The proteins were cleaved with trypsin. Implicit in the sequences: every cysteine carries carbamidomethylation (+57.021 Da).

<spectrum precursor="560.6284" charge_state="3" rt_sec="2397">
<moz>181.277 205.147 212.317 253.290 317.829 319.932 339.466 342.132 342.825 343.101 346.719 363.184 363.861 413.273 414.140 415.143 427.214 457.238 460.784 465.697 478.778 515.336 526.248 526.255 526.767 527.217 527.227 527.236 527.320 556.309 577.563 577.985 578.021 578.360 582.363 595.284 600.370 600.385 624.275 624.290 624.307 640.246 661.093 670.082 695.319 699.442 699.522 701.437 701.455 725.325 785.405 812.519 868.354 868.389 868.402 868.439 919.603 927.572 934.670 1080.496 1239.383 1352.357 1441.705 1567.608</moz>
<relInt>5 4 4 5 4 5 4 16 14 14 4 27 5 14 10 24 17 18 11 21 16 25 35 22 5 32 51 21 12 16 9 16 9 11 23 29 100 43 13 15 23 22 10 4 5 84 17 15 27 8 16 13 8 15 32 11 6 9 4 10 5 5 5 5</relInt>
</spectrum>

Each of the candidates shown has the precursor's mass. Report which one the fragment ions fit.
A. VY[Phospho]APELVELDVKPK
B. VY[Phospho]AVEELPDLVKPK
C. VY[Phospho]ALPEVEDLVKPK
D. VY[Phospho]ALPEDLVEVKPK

D (VY[Phospho]ALPEDLVEVKPK).

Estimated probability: 0.99
Ion assignments: 600.370 = y5; 699.442 = y6; 527.227 = b4; 582.363 = y5-H2O; 343.101 = b2; 624.275 = b5; 812.519 = y7; 414.140 = b3; 1080.496 = b9; 868.354 = b7